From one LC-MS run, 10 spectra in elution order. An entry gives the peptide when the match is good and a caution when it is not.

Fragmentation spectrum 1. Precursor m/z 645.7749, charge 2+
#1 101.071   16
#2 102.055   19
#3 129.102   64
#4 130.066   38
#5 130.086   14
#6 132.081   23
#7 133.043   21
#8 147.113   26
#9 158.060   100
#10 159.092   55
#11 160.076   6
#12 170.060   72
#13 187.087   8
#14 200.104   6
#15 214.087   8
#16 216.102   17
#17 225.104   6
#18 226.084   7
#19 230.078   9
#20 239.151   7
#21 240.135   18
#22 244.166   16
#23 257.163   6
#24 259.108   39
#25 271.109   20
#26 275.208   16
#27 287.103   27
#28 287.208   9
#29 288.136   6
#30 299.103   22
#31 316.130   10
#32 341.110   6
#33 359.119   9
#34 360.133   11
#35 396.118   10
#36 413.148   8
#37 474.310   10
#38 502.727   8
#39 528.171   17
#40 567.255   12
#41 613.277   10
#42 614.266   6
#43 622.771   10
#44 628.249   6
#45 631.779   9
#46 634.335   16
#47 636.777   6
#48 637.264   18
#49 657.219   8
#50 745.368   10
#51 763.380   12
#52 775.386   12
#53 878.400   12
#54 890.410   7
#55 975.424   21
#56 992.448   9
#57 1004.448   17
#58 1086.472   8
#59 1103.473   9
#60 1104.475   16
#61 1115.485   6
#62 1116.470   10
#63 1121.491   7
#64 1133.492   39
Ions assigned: none made
Proposed peptide: no confident match

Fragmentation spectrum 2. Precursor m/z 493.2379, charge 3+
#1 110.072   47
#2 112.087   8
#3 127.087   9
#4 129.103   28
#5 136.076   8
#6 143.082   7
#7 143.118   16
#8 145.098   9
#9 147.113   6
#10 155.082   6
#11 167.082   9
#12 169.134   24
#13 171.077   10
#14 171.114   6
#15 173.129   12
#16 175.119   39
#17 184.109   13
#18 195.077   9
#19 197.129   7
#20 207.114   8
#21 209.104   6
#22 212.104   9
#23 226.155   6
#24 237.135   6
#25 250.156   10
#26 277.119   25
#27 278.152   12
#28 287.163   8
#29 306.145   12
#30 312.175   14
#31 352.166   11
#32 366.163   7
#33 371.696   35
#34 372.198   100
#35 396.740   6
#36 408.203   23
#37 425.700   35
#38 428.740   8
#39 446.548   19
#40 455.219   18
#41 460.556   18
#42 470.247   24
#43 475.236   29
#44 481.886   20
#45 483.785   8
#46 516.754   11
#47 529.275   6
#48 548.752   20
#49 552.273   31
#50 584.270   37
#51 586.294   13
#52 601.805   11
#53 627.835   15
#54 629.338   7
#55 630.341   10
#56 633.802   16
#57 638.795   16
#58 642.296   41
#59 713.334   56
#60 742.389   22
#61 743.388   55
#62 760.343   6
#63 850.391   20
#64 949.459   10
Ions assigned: none made
Proposed peptide: no peptide assigned

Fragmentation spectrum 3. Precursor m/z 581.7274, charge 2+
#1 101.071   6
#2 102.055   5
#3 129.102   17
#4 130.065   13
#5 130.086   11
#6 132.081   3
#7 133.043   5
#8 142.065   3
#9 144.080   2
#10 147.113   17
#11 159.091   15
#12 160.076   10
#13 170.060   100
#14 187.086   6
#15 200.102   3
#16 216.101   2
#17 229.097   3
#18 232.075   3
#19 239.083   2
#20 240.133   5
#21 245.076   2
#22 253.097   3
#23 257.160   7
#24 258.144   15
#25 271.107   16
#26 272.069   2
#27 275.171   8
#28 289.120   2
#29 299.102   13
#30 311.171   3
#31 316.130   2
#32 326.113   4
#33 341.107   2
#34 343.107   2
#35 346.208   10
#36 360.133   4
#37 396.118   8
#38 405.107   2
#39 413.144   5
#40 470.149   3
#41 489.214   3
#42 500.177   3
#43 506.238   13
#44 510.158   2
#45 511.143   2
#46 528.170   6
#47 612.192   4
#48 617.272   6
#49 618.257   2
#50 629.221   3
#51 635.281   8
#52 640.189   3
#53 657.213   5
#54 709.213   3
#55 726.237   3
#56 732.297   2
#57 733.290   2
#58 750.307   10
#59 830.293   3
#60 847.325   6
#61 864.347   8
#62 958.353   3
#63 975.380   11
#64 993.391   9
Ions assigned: none made
Proposed peptide: none found

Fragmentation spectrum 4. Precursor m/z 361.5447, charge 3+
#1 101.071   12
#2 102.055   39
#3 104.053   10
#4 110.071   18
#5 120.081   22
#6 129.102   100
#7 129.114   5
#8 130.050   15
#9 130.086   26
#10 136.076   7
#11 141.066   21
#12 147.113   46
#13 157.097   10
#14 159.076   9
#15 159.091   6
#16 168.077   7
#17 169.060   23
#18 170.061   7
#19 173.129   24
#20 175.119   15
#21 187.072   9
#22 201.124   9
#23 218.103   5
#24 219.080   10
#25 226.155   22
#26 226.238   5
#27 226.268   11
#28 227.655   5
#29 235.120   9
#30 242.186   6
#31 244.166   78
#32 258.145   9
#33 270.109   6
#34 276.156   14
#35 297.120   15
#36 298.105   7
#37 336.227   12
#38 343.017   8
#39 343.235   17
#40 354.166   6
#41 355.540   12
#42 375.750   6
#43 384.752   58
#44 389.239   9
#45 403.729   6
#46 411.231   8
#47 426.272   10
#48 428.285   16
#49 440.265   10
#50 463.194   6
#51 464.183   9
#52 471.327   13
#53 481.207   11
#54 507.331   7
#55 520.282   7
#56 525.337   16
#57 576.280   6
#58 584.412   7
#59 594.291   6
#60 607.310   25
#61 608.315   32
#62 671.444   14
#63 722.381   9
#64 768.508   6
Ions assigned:
147.11 y1 +K
244.17 y2 +P
343.24 y3 +V
471.33 y4 +K
584.41 y5 +L
671.44 y6 +S
336.23 y6++
384.75 y7++ +P
129.10 y1-H2O
130.09 y1-NH3
226.16 y2-H2O
227.66 y4-NH3++
375.75 y7-H2O++
440.27 y8-H2O++
168.08 b2-H2O
169.06 b2-NH3
297.12 b3-H2O
298.11 b3-NH3
481.21 b5-H2O
594.29 b6-H2O
722.38 b7-H2O
411.23 b8-H2O++
101.07 a1
355.54 precursor-H2O+++
159.08 internal GE-CO
173.13 internal SL-CO
187.07 internal GE
201.12 internal SL
242.19 internal LK
426.27 internal PSLK
428.29 internal SLKV
525.34 internal PSLKV
102.06 imm. E
Proposed peptide: QGEPSLKVPK
Estimated probability: 99%
Close rivals: none found
Precursor mass error: -0.8 ppm
Bonds covered: 7 of 9
Order taken from the database: Q1-E3

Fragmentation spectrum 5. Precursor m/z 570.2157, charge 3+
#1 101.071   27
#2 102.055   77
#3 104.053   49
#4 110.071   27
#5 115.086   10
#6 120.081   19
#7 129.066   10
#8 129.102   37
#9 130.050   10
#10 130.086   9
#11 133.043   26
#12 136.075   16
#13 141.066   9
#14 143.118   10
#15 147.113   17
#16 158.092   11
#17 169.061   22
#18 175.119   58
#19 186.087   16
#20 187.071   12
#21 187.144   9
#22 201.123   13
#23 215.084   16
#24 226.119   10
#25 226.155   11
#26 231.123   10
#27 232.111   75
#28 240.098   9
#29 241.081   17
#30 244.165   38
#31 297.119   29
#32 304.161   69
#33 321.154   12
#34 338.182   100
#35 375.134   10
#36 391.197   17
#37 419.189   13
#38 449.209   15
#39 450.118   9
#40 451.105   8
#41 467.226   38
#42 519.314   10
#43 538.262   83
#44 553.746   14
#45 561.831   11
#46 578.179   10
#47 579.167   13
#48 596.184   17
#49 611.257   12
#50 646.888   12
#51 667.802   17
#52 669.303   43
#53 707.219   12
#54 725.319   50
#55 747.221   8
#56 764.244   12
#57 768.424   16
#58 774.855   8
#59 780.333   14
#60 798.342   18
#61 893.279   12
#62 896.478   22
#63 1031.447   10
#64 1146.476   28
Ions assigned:
175.12 y1 +R
338.18 y2 +Y
467.23 y3 +E
538.26 y4 +A
669.30 y5 +M
798.34 y6 +E
187.07 b2 +EG
596.18 b5 +QE[Cation:Al]Q
158.09 y1-NH3
321.15 y2-NH3
449.21 y3-H2O
780.33 y6-H2O
169.06 b2-H2O
297.12 b3-H2O
450.12 b4-H2O
451.11 b4-NH3
578.18 b5-H2O
579.17 b5-NH3
707.22 b6-H2O
764.24 b7-H2O
893.28 b8-H2O
102.06 a1
186.09 internal GQ
101.07 imm. Q
104.05 imm. M
136.08 imm. Y
Proposed peptide: EGQEQEGEEMAEYR with an aluminium ion in place of three protons (+23.958 Da) (unlocalised)
Estimated probability: 90%
Close rivals: none found

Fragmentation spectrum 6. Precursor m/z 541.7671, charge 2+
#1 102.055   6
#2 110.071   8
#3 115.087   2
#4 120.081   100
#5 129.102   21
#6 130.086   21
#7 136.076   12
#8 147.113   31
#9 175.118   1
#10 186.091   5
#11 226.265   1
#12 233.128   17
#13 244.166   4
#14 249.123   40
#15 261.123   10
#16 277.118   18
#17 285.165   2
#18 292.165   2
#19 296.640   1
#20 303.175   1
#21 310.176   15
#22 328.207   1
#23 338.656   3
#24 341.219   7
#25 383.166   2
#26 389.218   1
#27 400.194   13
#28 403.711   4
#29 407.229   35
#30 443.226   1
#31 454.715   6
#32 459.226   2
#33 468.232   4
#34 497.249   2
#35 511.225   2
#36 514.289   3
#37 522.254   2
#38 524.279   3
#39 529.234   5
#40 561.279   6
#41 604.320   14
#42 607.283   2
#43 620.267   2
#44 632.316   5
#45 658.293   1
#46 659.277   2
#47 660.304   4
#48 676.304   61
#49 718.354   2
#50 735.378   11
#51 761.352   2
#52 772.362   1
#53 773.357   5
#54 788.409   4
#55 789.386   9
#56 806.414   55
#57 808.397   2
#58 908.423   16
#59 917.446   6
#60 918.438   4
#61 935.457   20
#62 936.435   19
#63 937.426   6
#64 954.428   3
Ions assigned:
147.11 y1 +K
310.18 y2 +Y
407.23 y3 +P
522.25 y4 +D
735.38 y6 +GR
806.41 y7 +A
403.71 y7++
935.46 y8 +E
468.23 y8++
277.12 b2 +FE
561.28 b5 +AGR
676.30 b6 +D
338.66 b6++
773.36 b7 +P
129.10 y1-H2O
130.09 y1-NH3
292.17 y2-H2O
389.22 y3-H2O
718.35 y6-NH3
788.41 y7-H2O
789.39 y7-NH3
917.45 y8-H2O
918.44 y8-NH3
459.23 y8-H2O++
658.29 b6-H2O
659.28 b6-NH3
249.12 a2
233.13 internal PY-CO
261.12 internal PY
285.17 internal AGR
400.19 internal AGRD
102.06 imm. E
120.08 imm. F
136.08 imm. Y
Proposed peptide: FEAGRDPYK
Estimated probability: 99%
Close rivals: none found
Precursor mass error: +0.4 ppm
Bonds covered: 7 of 8
Order taken from the database: G4-R5

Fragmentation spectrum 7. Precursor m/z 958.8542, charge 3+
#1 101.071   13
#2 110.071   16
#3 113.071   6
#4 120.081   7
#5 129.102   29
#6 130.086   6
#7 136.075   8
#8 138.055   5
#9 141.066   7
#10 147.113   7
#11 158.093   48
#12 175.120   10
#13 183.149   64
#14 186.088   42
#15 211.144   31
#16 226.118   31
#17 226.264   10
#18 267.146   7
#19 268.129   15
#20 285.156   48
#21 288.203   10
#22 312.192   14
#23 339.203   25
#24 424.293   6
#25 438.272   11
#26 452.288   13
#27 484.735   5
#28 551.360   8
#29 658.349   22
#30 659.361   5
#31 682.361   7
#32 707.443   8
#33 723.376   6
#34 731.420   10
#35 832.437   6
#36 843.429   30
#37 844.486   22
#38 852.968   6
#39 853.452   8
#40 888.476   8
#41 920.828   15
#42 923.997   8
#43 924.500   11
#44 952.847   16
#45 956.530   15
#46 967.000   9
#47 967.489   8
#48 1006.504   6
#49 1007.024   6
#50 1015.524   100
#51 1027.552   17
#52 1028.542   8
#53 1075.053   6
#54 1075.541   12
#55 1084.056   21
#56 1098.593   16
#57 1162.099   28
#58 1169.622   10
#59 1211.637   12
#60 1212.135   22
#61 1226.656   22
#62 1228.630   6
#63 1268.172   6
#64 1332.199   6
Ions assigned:
175.12 y1 +R
288.20 y2 +L
658.35 y6
843.43 y8 +GQ
956.53 y9 +I
1027.55 y10 +A
1098.59 y11 +A
1169.62 y12 +A
1226.66 y13 +G
682.36 y14++ +H
967.00 y20++
1015.52 y21++ +P
1084.06 y22++ +H
1162.10 y24++ +GV
1211.64 y25++ +V
1268.17 y26++ +L
1332.20 y27++ +Q
920.83 y28+++ +P
211.14 b2 +LP
339.20 b3 +Q
452.29 b4 +L
551.36 b5 +V
707.44 b7 +GV
852.97 b17++
888.48 b18++ +A
924.00 b19++ +A
158.09 y1-NH3
1006.50 y21-H2O++
1007.02 y21-NH3++
1075.05 y22-H2O++
1075.54 y22-NH3++
183.15 a2
424.29 a4
952.85 precursor-NH3+++
186.09 internal QG
226.12 internal PQ
438.27 internal PQLV
101.07 imm. Q
110.07 imm. H
924.50 b19++ isotope
1212.14 y25++ isotope
Proposed peptide: LPQLVGVHPPLQGSSHGAAAIGQPSGELR selected as M+1
Estimated probability: 99%
Close rivals: none found
Bonds covered: 18 of 28
Order taken from the database: G6-V7, P10-S15, G22-Q23, P24-E27

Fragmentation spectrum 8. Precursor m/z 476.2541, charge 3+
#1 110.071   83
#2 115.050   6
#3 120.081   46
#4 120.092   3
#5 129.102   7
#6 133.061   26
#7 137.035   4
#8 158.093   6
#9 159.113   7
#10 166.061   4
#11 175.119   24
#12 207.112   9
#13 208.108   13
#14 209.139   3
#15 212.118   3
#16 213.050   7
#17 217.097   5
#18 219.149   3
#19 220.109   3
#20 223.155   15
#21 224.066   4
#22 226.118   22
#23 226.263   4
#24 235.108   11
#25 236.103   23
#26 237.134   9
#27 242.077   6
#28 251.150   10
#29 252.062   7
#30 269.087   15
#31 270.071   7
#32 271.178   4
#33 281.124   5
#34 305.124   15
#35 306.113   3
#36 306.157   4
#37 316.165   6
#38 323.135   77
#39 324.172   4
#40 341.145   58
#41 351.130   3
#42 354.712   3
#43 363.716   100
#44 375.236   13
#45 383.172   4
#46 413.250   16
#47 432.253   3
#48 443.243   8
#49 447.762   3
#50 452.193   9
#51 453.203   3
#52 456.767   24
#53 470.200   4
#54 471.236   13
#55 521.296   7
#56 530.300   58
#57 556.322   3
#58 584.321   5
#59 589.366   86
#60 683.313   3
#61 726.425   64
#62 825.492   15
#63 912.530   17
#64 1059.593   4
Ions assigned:
175.12 y1 +R
375.24 y3 +SL
589.37 y5 +IT
726.43 y6 +H
363.72 y6++
825.49 y7 +V
413.25 y7++
912.53 y8 +S
456.77 y8++
1059.59 y9 +F
530.30 y9++
269.09 b3 +D[Dehydrated]NG
158.09 y1-NH3
271.18 y2-NH3
354.71 y6-H2O++
447.76 y8-H2O++
521.30 y9-H2O++
252.06 b3-NH3
351.13 b4-NH3
683.31 b7-H2O
207.11 internal FS-CO
209.14 internal VH-CO
217.10 internal FS-H2O
223.16 internal HI-CO
235.11 internal FS
237.13 internal VH
251.15 internal HI
471.24 internal FSVH
110.07 imm. H
120.08 imm. F
Proposed peptide: D[Dehydrated]NGVFSVHITSLR
Estimated probability: 70%
Close rivals: other - 30%

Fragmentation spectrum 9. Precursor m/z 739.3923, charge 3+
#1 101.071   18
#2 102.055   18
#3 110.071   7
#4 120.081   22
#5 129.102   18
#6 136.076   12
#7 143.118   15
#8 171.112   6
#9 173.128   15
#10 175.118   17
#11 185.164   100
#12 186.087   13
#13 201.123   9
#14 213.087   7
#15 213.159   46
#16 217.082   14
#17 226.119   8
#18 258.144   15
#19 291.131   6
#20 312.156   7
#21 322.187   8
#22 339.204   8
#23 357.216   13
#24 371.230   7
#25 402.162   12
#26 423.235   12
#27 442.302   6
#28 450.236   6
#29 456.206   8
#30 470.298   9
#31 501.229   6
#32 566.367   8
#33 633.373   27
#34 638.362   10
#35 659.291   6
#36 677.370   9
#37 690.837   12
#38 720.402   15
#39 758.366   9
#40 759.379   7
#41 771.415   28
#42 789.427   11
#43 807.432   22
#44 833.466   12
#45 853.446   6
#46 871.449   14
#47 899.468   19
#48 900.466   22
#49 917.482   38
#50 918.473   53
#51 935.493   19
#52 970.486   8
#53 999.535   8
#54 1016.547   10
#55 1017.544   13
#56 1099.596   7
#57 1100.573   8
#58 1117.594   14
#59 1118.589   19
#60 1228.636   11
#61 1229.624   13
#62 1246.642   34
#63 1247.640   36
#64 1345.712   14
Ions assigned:
175.12 y1 +R
322.19 y2 +F
423.24 y3 +T
633.37 y5 +PI
720.40 y6 +S
789.43 y7 +S[Dehydrated]
917.48 y8 +Q
1016.55 y9 +V
1117.59 y10 +T
1246.64 y11 +E
1345.71 y12 +V
213.16 b2 +IV
357.22 b4 +SG
470.30 b5 +I
871.45 b9
771.42 y7-H2O
899.47 y8-H2O
900.47 y8-NH3
450.24 y8-H2O++
999.54 y9-NH3
1099.60 y10-H2O
1100.57 y10-NH3
1228.64 y11-H2O
1229.62 y11-NH3
339.20 b4-H2O
853.45 b9-H2O
185.16 a2
442.30 a5
143.12 internal GI-CO
171.11 internal GI
173.13 internal IS-CO
186.09 internal GQ
201.12 internal IS
217.08 internal SE
258.14 internal SGI
402.16 internal SEGQ
101.07 imm. Q
102.06 imm. E
120.08 imm. F
1017.54 y9 isotope
1118.59 y10 isotope
1247.64 y11 isotope
Proposed peptide: IVSGISEGQVETVQS[Dehydrated]SPITFR
Estimated probability: 75%
Close rivals: other - 25%

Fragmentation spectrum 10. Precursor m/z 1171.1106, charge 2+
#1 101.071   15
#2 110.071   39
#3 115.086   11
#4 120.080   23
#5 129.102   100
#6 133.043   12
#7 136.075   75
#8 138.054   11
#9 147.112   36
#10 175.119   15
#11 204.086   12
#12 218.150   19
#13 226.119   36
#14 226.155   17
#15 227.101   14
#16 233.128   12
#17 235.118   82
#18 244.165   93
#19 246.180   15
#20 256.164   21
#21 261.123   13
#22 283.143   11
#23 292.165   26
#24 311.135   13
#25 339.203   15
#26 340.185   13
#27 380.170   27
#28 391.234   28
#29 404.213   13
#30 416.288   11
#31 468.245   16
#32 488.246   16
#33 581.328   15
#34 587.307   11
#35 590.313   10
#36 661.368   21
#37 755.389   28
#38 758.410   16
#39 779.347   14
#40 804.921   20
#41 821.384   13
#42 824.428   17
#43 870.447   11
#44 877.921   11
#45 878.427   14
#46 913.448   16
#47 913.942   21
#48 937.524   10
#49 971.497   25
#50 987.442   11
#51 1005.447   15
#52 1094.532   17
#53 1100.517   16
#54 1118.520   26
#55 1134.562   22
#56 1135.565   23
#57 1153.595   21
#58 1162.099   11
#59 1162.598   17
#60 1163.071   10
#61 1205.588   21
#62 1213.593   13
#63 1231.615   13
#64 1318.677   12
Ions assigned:
147.11 y1 +K
218.15 y2 +A
404.21 y4 +AD
226.16 b2 +KP
937.52 b8
1153.60 b10 +TD
755.39 b14++
804.92 b15++ +V
870.45 b16++ +M
129.10 y1-H2O
1135.57 b10-H2O
1162.10 precursor-H2O++
1162.60 precursor-NH3++
133.04 imm. C(cam)
Proposed peptide: KPLT[Formyl]IC[Carbamidomethyl]PVTDGLEGVMVVADAK
Estimated probability: 25%
Close rivals: K[Formyl]PLTIC[Carbamidomethyl]PVTDGLEGVMVVADAK - 5%; other - 70%

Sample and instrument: Digestion protease: trypsin. Instrument used: Orbitrap Exploris 480.